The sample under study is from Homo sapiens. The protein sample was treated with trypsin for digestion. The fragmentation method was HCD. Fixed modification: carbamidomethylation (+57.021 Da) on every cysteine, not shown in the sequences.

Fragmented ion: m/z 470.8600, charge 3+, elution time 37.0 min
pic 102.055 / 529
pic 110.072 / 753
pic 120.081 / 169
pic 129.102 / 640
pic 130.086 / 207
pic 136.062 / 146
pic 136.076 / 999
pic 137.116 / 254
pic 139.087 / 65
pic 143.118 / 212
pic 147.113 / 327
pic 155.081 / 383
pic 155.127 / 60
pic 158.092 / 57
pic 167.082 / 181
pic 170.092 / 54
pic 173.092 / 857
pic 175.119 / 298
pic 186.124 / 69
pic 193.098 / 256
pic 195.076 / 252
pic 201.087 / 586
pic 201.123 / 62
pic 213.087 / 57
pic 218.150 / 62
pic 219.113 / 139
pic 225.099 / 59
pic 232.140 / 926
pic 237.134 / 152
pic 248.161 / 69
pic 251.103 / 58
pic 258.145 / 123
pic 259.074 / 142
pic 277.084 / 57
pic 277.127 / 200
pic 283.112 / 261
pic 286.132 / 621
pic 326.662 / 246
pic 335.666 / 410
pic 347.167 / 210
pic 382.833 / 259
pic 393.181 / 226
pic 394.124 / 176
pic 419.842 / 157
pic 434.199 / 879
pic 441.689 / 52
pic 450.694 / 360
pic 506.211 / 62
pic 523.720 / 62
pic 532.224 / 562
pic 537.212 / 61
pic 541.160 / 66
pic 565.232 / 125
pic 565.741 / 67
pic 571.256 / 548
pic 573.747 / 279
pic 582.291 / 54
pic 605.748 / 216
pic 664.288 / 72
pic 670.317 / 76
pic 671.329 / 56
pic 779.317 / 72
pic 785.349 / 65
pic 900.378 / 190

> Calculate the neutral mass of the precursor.
Applying (m/z − 1.00728) × 3 yields 1409.558 Da.

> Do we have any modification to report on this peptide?
Yes; oxidation on M3.

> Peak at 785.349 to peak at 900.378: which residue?
The spacing comes out at 115.029. That corresponds to aspartate (D), residue mass 115.027.

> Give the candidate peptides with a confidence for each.
AEM(+15.99)YDDVHSDGR, 0.99

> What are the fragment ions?
* 175.12 = y1
* 232.14 = y2
* 347.17 = y3
* 434.20 = y4
* 571.26 = y5
* 286.13 = y5++
* 335.67 = y6++
* 785.35 = y7
* 393.18 = y7++
* 900.38 = y8
* 450.69 = y8++
* 532.22 = y9++
* 201.09 = b2
* 158.09 = y1-NH3
* 277.13 = y5-H2O++
* 326.66 = y6-H2O++
* 441.69 = y8-H2O++
* 173.09 = a2
* 225.10 = int(HS)
* 237.13 = int(VH)
* 259.07 = int(EM(+15.99)-H2O)
* 277.08 = int(EM(+15.99))
* 394.12 = int(YDD)
* 541.16 = int(M(+15.99)YDD)
* 102.06 = imm. E
* 110.07 = imm. H
* 136.08 = imm. Y

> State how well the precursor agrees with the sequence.
m/z calculated: 470.8579. Resulting error: +4.5 ppm.